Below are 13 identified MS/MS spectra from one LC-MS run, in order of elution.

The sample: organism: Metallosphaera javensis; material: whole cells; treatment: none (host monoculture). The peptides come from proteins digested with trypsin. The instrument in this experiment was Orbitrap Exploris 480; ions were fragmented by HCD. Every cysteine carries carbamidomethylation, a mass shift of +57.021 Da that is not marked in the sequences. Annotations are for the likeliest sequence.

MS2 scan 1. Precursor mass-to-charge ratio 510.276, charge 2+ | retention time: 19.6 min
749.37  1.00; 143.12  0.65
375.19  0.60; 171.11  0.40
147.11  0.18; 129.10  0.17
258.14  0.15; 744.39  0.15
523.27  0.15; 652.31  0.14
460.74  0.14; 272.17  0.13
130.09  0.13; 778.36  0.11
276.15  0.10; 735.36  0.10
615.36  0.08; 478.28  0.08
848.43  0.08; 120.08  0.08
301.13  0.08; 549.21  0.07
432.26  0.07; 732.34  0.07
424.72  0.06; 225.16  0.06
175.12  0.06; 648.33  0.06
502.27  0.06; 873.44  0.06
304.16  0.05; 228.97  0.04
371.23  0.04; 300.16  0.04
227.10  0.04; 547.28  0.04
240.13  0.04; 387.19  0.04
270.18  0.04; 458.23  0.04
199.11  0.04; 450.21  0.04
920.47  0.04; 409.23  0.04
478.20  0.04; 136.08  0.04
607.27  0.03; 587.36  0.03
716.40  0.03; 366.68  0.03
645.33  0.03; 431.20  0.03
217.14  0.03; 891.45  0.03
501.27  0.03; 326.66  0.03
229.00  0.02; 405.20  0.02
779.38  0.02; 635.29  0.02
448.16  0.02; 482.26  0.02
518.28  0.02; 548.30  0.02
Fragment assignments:
- y1, 147.11
- y1-H2O, 129.10
- y2-H2O, 258.14
- b6, 744.39
- y1-NH3, 130.09
- y6, 778.36
- y2, 276.15
- b5, 615.36
- b2-NH3, 225.16
- b4, 502.27
- b7, 873.44
- b3, 371.23
- y3-H2O, 387.19
- a5, 587.36
- a6, 716.40
- y7, 891.45
- precursor-H2O^2+, 501.27
- y3, 405.20
- y4, 518.28
Possible peptides:
1. KLEMLEEK | 98%
Calculated mass: 1018.5369 Da
Bonds covered: 7 of 7
Residues whose order the peaks leave open: none
Looks chimeric with: GIVPENHPR, charge 2, m/z 509.77; its peaks: b2 171.11, y1 175.12, b3 270.18, y2 272.17, y3 409.23, y4 523.27, y5 652.31, y6 749.37, y7 848.43

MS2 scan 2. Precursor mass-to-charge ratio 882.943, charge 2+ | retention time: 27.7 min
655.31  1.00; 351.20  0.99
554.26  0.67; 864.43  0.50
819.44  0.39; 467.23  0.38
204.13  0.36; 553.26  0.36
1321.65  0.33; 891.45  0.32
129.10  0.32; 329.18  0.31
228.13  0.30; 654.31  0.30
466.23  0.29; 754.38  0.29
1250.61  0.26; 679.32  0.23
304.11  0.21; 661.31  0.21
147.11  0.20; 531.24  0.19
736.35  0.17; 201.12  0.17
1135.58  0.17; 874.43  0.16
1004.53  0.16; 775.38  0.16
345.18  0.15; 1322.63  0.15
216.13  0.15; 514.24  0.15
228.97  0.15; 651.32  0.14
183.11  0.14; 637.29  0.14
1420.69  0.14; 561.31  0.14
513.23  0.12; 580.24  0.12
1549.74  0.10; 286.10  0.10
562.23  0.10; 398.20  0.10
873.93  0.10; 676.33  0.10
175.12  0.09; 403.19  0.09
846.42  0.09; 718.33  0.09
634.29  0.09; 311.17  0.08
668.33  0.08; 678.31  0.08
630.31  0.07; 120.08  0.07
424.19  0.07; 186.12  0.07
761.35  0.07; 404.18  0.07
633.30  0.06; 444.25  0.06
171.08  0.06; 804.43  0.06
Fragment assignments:
- y12, 1321.65
- y8, 891.45
- y11, 1250.61
- y10, 1135.58
- b8, 874.43
- y9, 1004.53
- y14^2+, 775.38
- b3, 345.18
- b2, 216.13
- y13, 1420.69
- y5, 561.31
- y14, 1549.74
- precursor-H2O^2+, 873.93
- y6, 676.33
- y1, 175.12
- b6, 630.31
- b7, 761.35
- b4, 444.25
- y7, 804.43
Possible peptides:
1. SKEVADMISKDEGTVR | 99%
Calculated mass: 1763.8724 Da
Bonds covered: 11 of 15
Residues whose order the peaks leave open: S1-K2, E12-V15

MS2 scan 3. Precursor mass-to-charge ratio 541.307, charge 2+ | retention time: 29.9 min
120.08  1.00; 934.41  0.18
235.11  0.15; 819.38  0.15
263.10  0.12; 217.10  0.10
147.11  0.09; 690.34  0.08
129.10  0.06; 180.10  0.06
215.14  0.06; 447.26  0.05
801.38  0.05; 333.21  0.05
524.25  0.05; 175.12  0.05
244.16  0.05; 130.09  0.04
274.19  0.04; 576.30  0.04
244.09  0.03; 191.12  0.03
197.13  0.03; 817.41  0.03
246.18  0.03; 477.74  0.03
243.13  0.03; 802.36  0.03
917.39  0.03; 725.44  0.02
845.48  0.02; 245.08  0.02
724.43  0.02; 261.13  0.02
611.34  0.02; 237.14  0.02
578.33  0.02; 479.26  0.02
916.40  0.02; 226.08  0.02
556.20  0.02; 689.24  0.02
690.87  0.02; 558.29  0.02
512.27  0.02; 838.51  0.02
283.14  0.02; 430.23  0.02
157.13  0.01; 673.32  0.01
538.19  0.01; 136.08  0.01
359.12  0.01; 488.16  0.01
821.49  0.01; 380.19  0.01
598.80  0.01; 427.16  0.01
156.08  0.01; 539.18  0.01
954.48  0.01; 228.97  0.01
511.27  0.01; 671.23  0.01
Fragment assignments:
- y1, 147.11
- y1-H2O, 129.10
- y2, 244.16
- y1-NH3, 130.09
- b2-CH4SO, 197.13
- b2, 261.13
- y7, 821.49
Possible peptides:
1. LM(+15.99)VLEHVPK | 90%
Calculated mass: 1080.6002 Da
Bonds covered: 3 of 8
Residues whose order the peaks leave open: L1-M2, V3-V7

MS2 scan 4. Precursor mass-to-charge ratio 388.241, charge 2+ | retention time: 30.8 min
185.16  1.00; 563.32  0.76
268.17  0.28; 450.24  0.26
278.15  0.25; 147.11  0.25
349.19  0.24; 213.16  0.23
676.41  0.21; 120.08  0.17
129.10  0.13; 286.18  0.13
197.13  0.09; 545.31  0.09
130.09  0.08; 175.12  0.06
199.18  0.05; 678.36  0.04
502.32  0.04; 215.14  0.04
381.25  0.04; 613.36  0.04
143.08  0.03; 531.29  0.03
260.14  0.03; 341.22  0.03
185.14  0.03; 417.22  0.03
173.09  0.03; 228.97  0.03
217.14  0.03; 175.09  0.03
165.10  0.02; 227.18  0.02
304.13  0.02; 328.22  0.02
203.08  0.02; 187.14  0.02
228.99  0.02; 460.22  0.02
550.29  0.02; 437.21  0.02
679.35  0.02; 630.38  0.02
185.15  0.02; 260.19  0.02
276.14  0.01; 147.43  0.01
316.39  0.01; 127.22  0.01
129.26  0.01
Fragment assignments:
- a2, 185.16
- y5, 563.32
- int(LTA-H2O), 268.17
- y4, 450.24
- y2, 278.15
- y1, 147.11
- y3, 349.19
- b2, 213.16
- y6, 676.41
- y1-H2O, 129.10
- int(LTA), 286.18
- int(LT-H2O), 197.13
- y5-H2O, 545.31
- y1-NH3, 130.09
- int(IL-CO), 199.18
- int(LT), 215.14
- y2-H2O, 260.14
- int(LTAM), 417.22
- int(TA), 173.09
- int(AM-CO), 175.09
- int(IL), 227.18
- int(TAM), 304.13
- int(ILT), 328.22
- int(AM), 203.08
- int(LT-CO), 187.14
Possible peptides:
1. VILTAMK | 99%
Calculated mass: 774.4673 Da
Bonds covered: 6 of 6
Residues whose order the peaks leave open: none

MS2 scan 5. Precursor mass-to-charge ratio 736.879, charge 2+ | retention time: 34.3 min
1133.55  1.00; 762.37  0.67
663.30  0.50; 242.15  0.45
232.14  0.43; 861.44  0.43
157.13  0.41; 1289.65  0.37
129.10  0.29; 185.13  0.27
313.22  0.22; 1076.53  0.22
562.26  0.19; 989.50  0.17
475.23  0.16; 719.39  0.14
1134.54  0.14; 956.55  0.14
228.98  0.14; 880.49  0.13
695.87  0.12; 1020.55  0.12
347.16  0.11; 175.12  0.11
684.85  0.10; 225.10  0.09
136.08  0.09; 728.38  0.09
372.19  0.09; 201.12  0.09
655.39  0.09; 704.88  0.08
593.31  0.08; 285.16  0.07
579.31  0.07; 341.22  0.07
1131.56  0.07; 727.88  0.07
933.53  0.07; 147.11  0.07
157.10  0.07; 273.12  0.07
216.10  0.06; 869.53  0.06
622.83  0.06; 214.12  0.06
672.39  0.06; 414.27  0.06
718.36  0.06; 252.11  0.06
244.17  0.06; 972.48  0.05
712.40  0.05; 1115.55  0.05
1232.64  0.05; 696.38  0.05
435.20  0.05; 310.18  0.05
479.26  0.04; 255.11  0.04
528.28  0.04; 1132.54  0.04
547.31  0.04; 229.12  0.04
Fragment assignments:
- y2, 232.14
- y7, 719.39
- y10-CH4SO, 956.55
- y10, 1020.55
- y1, 175.12
- precursor-H2O^2+ M+1, 728.38
- a2, 201.12
- y7-CH4SO, 655.39
- precursor-CH4SO^2+, 704.88
- y11^2+, 579.31
- precursor-H2O^2+, 727.88
- y9, 933.53
- y12^2+, 622.83
- b4-H2O, 435.20
- y11-CH4SO^2+, 547.31
- b2, 229.12
Possible peptides:
1. EVSHSTLGILGM(+15.99)GR | 90%
Calculated mass: 1471.7453 Da
Bonds covered: 7 of 13
Residues whose order the peaks leave open: E1-V2, T6-L7, G8-M12
Looks chimeric with: AIGVGSQVVTSQDGR, charge 2, m/z 737.39; its peaks: b2 185.13, b3 242.15, b4 341.22, y3 347.16, y4 475.23, y5 562.26, y6 663.30, b8 712.40, y7 762.37, y8 861.44, y9 989.50, y10 1076.53, y11 1133.55, y13 1289.65

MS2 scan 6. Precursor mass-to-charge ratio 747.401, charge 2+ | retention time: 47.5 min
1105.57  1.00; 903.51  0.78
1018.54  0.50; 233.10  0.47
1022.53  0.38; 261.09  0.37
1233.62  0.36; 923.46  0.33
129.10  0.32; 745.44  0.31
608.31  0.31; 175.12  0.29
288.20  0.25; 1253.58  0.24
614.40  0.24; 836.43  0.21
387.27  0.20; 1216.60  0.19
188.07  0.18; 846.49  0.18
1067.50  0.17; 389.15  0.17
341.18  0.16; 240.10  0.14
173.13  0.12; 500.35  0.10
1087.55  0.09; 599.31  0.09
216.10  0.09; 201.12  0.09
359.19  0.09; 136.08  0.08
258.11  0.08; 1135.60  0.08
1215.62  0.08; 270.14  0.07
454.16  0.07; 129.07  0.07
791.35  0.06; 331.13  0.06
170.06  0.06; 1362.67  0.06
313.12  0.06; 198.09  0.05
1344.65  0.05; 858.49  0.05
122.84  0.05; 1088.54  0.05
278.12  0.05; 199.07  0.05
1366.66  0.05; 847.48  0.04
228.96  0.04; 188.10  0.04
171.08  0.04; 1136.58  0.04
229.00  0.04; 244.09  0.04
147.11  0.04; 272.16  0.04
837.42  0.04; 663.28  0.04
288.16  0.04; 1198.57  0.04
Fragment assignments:
- y9, 1022.53
- y8, 923.46
- y1, 175.12
- y7, 836.43
- b4-H2O, 341.18
- a2, 173.13
- b2, 201.12
- b4, 359.19
- imm(Y), 136.08
- y10, 1135.60
- b3-H2O, 270.14
- b3, 288.16
Possible peptides:
1. SLSAIVSPTVNSYR | 99%
Calculated mass: 1492.7886 Da
Bonds covered: 7 of 13
Residues whose order the peaks leave open: S1-L2, P8-Y13
Looks chimeric with: MEQSDGTMNLVLR, charge 2, m/z 747.36; its peaks: b2 261.09, y2 288.20, y3 387.27, b3 389.15, y4 500.35, y5 614.40, y6 745.44, y7 846.49, y8 903.51, y9 1018.54, y10 1105.57, y11 1233.62, y12 1362.67

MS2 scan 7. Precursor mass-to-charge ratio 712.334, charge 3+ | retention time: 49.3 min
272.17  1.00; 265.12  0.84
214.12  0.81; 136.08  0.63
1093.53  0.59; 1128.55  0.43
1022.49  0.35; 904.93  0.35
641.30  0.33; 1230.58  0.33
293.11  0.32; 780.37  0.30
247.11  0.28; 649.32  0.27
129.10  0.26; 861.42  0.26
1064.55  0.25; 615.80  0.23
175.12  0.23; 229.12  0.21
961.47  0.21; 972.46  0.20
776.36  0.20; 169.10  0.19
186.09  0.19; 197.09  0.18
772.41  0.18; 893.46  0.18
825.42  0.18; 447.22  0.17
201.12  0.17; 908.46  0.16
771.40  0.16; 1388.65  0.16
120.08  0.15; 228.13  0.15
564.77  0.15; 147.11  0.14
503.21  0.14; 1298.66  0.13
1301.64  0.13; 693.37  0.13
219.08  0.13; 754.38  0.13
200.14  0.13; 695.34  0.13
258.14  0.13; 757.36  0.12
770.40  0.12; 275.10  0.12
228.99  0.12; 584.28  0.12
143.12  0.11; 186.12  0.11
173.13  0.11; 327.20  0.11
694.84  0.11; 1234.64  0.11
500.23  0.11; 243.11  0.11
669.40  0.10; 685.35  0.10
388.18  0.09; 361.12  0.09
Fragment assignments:
- a2, 265.12
- imm(Y), 136.08
- y11, 1128.55
- y6, 641.30
- b2, 293.11
- y1-H2O, 129.10
- y11-CH4SO, 1064.55
- y9, 972.46
- y8, 825.42
- y4, 447.22
- y9-CH4SO, 908.46
- int(GIG), 228.13
- y11^2+, 564.77
- y1, 147.11
- b4-H2O, 503.21
- y13, 1298.66
- y7, 754.38
- y2-H2O, 258.14
- b2-H2O, 275.10
- y5, 584.28
- int(GIGV), 327.20
- int(NAG), 243.11
- y14^2+, 685.35
- b3-H2O, 388.18
- int(DMN), 361.12
Possible peptides:
1. EYIDMNAGIGVM(+15.99)ALGHGNEK | 99%
Calculated mass: 2133.9823 Da
Bonds covered: 11 of 19
Residues whose order the peaks leave open: E1-Y2, I3-N6, G8-I9, G10-V11, G17-E19

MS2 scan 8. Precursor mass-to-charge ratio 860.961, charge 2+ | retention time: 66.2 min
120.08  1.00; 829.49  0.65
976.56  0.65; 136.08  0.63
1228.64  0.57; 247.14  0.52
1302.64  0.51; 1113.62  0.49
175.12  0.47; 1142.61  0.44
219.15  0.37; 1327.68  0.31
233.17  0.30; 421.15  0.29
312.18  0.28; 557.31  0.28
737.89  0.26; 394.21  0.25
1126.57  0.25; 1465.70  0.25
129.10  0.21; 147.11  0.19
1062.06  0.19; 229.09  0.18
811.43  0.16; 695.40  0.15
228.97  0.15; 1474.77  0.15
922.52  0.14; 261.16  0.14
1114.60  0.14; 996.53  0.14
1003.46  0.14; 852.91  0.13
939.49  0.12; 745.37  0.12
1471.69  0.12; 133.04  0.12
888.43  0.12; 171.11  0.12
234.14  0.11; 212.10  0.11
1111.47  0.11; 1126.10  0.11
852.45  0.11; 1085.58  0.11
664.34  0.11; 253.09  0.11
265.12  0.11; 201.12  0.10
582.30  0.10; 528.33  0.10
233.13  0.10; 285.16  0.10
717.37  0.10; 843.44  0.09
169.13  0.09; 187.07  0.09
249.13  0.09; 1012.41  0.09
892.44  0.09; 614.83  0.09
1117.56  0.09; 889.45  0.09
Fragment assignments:
- imm(F), 120.08
- y8, 829.49
- y9, 976.56
- y11, 1228.64
- b2, 247.14
- y10, 1113.62
- y1, 175.12
- a2, 219.15
- y10^2+, 557.31
- y13^2+, 737.89
- b3, 394.21
- y14^2+, 811.43
- y13, 1474.77
- b6, 745.37
- int(VA), 171.11
- precursor-NH3^2+, 852.45
- int(DH), 253.09
- int(LS), 201.12
- int(NVA), 285.16
- b13^2+, 717.37
- b7, 892.44
- y11^2+, 614.83
Possible peptides:
1. VFFVDHFGNVALSLR | 99%
Calculated mass: 1719.9097 Da
Bonds covered: 9 of 14
Residues whose order the peaks leave open: G8-S13
Looks chimeric with: CPYCGYNIIYMIR, charge 2, m/z 861.89; its peaks: b3 421.15, y4 582.30, y5 695.40, y7 922.52, y8 1085.58, y9 1142.61, y10 1302.64, y11 1465.70

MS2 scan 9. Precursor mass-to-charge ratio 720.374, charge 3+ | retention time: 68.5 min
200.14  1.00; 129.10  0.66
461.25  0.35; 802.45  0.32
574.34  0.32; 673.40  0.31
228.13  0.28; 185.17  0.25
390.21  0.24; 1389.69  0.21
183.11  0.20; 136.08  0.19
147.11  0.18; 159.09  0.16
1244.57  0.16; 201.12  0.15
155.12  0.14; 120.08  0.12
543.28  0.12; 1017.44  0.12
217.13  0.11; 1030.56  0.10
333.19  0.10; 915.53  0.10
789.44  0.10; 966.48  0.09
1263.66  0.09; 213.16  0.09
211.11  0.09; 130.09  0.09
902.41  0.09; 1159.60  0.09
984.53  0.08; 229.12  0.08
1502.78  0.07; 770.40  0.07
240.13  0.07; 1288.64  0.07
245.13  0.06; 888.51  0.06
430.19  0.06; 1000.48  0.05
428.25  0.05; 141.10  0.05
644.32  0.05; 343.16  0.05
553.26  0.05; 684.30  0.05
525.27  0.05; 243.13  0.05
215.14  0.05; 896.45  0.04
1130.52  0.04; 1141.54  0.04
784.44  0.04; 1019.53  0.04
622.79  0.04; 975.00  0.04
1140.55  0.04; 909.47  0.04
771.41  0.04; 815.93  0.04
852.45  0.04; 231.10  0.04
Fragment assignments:
- y1-H2O, 129.10
- a2, 185.17
- imm(Y), 136.08
- y1, 147.11
- imm(F), 120.08
- y7, 789.44
- y11, 1263.66
- b2, 213.16
- y1-NH3, 130.09
- b13-NH3^2+, 770.40
- y8, 888.51
- b7, 896.45
- y9, 1019.53
- y7-H2O, 771.41
Possible peptides:
1. VLDYNKYPFMVSVDEVIK | 90%
Calculated mass: 2158.1020 Da
Bonds covered: 6 of 17
Residues whose order the peaks leave open: V1-L2, D3-Y7, P8-F9, S12-I17

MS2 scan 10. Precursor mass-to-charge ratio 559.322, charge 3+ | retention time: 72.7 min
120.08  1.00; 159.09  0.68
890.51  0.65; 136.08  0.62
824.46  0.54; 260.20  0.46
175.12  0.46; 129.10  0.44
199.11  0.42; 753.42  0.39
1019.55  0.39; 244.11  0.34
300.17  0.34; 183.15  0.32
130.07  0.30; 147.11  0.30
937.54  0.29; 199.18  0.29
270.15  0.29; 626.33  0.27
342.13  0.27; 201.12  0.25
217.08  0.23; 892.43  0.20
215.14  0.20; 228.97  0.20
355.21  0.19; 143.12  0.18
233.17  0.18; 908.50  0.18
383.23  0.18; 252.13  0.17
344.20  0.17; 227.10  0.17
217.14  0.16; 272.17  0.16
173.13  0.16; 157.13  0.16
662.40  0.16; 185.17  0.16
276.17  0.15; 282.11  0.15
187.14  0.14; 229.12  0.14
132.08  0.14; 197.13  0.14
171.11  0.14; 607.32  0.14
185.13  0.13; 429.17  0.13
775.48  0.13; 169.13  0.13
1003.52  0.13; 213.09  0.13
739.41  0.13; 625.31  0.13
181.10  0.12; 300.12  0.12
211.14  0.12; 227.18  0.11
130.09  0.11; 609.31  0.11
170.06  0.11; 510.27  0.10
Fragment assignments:
- imm(W), 159.09
- y8, 824.46
- y1-H2O, 129.10
- y7, 753.42
- b2, 244.11
- y1, 147.11
- y9, 937.54
- int(PTA), 270.15
- b6, 626.33
- y2-NH3, 201.12
- y3, 355.21
- int(IPTA), 383.23
- int(PTA-H2O), 252.13
- b7, 739.41
- y1-NH3, 130.09
Possible peptides:
1. WGIPTAILAGDLLHAK | 90%
Calculated mass: 1674.9457 Da
Bonds covered: 7 of 15
Residues whose order the peaks leave open: W1-G2, I3-A6, G10-L13, H14-A15

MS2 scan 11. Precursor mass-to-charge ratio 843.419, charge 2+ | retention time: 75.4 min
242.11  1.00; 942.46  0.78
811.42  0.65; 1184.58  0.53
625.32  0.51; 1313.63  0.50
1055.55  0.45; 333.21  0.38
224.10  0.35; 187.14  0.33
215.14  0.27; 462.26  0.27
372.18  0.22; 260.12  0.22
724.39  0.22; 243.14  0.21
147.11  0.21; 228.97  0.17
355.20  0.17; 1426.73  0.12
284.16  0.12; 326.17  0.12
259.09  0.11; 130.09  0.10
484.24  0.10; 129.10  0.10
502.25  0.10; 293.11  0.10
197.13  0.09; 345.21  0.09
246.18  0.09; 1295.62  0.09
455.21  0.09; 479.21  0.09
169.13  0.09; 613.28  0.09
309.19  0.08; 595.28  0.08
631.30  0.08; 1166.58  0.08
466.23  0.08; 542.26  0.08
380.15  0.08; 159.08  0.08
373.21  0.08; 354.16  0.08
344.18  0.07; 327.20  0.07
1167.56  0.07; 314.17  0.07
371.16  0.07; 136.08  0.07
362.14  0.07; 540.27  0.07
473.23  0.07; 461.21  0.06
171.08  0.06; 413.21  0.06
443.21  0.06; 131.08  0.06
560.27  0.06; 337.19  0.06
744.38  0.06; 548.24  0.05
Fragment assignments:
- b3-H2O, 242.11
- y8, 942.46
- y7, 811.42
- y10, 1184.58
- y5, 625.32
- y11, 1313.63
- y9, 1055.55
- y3, 333.21
- int(TL-CO), 187.14
- int(TL), 215.14
- y4, 462.26
- int(LEE), 372.18
- b3, 260.12
- y6, 724.39
- y1, 147.11
- b4-H2O, 355.20
- int(TLE-H2O), 326.17
- int(EE), 259.09
- y1-NH3, 130.09
- b5-H2O, 484.24
- y1-H2O, 129.10
- b5, 502.25
- int(YE), 293.11
- int(TL-H2O), 197.13
- a4, 345.21
- y2, 246.18
- y11-H2O, 1295.62
- int(SVYE), 479.21
- b6-H2O, 613.28
- b6, 631.30
- y10-H2O, 1166.58
- int(YES), 380.15
- b2, 159.08
- b4, 373.21
- int(LEE-H2O), 354.16
- int(TLE), 344.18
- y10-NH3, 1167.56
- imm(Y), 136.08
- int(YES-H2O), 362.14
- int(TLEE), 473.23
- int(ELMS), 461.21
- a2, 131.08
- b7, 744.38
Possible peptides:
1. ASTLEELMSVYESVK | 99%
Calculated mass: 1684.8230 Da
Bonds covered: 13 of 14
Residues whose order the peaks leave open: A1-S2

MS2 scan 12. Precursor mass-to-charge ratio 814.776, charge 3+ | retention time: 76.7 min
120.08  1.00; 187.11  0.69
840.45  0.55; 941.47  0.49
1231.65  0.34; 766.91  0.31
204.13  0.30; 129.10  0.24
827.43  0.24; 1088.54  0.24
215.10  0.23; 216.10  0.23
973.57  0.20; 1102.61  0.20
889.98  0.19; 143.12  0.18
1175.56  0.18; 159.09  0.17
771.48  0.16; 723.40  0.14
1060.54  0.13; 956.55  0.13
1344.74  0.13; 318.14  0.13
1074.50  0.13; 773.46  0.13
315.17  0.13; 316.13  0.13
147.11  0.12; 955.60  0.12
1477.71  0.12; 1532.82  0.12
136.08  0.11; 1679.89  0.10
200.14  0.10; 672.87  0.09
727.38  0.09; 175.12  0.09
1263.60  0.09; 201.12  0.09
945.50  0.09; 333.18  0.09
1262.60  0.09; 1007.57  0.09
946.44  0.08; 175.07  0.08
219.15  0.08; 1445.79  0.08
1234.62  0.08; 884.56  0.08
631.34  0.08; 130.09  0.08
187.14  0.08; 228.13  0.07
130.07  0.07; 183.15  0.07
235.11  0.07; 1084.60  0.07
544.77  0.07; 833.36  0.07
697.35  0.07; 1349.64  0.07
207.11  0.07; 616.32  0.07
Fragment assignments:
- imm(F), 120.08
- b19-NH3^2+, 941.47
- y1-H2O, 129.10
- b16-H2O^2+, 827.43
- int(GSA), 216.10
- y22-H2O^2+, 1102.61
- y8, 771.48
- b9, 1074.50
- int(VGSA), 315.17
- y1, 147.11
- y10, 955.60
- imm(Y), 136.08
- b8, 946.44
- y9, 884.56
- y1-NH3, 130.09
- int(GVA), 228.13
- b7, 833.36
Possible peptides:
1. GYDHVNFLQVGSAVALGVALGLNK | 90%
Calculated mass: 2441.3067 Da
Bonds covered: 7 of 23
Residues whose order the peaks leave open: G1-F7, V10-V14, G17-N23

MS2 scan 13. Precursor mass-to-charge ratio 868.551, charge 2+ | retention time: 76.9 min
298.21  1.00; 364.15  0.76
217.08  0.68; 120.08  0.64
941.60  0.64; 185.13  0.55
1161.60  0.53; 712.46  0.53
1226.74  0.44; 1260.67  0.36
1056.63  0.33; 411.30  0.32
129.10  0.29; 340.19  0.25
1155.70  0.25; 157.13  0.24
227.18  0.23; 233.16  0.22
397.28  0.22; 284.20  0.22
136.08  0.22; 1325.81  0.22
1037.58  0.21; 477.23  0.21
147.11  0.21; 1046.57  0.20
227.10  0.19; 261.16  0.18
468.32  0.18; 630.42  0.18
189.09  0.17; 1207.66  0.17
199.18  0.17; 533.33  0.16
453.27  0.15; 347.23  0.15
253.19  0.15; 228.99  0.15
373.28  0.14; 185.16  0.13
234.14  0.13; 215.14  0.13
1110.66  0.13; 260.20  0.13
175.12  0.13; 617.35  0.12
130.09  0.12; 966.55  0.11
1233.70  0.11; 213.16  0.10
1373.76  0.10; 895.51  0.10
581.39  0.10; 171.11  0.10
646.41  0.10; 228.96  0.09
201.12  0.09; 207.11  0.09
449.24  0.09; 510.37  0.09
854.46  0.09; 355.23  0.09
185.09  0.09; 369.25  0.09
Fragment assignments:
- b3, 298.21
- y9, 941.60
- b2, 185.13
- y12, 1226.74
- y10, 1056.63
- b4, 411.30
- y1-H2O, 129.10
- y11, 1155.70
- a2, 157.13
- int(LLVA), 397.28
- int(LVA), 284.20
- y13, 1325.81
- y1, 147.11
- y6, 630.42
- y3, 373.28
- y2, 260.20
- y1-NH3, 130.09
- b5, 510.37
Possible peptides:
1. ALLLVAVDPTITGVLIK | 99%
Calculated mass: 1735.0859 Da
Bonds covered: 11 of 16
Residues whose order the peaks leave open: A1-L2, P9-I11, T12-V14